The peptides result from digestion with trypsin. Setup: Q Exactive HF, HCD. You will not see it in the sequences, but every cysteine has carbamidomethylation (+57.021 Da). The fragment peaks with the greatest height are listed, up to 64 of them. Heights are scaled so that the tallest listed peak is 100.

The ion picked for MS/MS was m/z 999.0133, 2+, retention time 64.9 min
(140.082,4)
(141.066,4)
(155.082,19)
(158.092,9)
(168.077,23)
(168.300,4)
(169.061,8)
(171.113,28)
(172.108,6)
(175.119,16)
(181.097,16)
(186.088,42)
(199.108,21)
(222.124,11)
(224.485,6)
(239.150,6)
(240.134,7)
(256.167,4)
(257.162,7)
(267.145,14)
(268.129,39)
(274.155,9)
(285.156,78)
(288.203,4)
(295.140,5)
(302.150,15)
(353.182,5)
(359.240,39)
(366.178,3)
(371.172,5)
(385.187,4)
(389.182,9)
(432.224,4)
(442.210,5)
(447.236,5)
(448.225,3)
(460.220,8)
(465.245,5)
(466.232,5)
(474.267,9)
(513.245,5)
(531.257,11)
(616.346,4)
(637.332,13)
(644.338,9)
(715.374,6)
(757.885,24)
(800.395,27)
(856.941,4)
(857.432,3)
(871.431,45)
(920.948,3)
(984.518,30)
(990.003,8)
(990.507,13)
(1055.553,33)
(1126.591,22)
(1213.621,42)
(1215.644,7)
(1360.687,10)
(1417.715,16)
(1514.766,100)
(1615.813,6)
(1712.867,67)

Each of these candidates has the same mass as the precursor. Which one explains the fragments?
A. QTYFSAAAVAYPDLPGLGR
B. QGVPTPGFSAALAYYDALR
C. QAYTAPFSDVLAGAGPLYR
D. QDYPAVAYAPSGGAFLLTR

Candidate B.

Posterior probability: 99%
Labelled peaks:
1514.766,y14
285.156,b3
1712.867,y16
871.431,b9
1213.621,y11
186.088,b2
359.240,y3
268.129,b3-NH3
1055.553,y9
984.518,y8
171.113,int PT-CO
800.395,y6
757.885,y14++
168.077,b2-H2O
1126.591,b12
199.108,int PT
155.082,int PG
1417.715,y13
181.097,int PT-H2O
175.119,y1
302.150,int PGF
267.145,b3-H2O
637.332,b7
990.507,precursor-NH3++
531.257,int PGFSAA
1360.687,b14
158.092,a2
389.182,int PGFS
474.267,y4
990.003,precursor-H2O++
460.220,int PGFSA
169.061,b2-NH3
257.162,a3
1615.813,y15
466.232,b5-NH3
465.245,b5-H2O
353.182,int PTPG
856.941,y16++
288.203,y2
256.167,int AAL